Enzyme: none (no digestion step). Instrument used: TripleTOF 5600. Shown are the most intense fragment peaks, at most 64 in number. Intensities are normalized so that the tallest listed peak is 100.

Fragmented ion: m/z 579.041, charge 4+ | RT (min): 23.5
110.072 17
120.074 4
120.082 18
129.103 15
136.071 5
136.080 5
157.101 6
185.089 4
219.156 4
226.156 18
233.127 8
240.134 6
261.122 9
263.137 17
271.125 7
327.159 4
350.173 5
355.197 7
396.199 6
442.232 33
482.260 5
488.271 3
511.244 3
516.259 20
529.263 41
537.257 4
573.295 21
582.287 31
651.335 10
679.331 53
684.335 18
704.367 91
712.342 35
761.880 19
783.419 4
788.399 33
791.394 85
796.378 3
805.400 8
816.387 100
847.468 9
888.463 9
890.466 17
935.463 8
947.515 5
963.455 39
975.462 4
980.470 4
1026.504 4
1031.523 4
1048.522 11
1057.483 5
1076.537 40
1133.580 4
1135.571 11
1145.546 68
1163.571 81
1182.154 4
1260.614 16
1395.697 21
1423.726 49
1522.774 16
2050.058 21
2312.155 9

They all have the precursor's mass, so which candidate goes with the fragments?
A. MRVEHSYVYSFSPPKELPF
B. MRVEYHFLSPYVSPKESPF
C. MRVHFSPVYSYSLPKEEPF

Best fit: B
Looking at matched b and y ions, we get 4 for A, 20 for B and 2 for C.

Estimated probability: 0.99
Fragment matches:
* 110.07 = imm H
* 120.08 = imm F
* 157.10 = int. SP-CO
* 185.09 = int. SP
* 226.16 = int. PK
* 233.13 = int. PY-CO
* 261.12 = int. PY
* 263.14 = y2
* 271.13 = b2-NH3
* 350.17 = y3
* 355.20 = int. PKE
* 396.20 = y7 2+
* 442.23 = int. SPKE
* 488.27 = a4
* 516.26 = b4
* 537.26 = b13 3+
* 573.30 = b9-H2O 2+
* 582.29 = b9 2+
* 651.34 = a5
* 679.33 = b5
* 684.34 = b17 3+
* 704.37 = y6
* 712.34 = b11 2+
* 761.88 = b12 2+
* 788.40 = a6
* 791.39 = y7
* 796.38 = b13-H2O 2+
* 805.40 = b13 2+
* 816.39 = b6
* 890.47 = y8
* 935.46 = a7
* 963.46 = b7
* 1076.54 = b8
* 1133.58 = y10-NH3
* 1135.57 = a9
* 1145.55 = b9-H2O
* 1163.57 = b9
* 1260.61 = b10
* 1522.77 = b12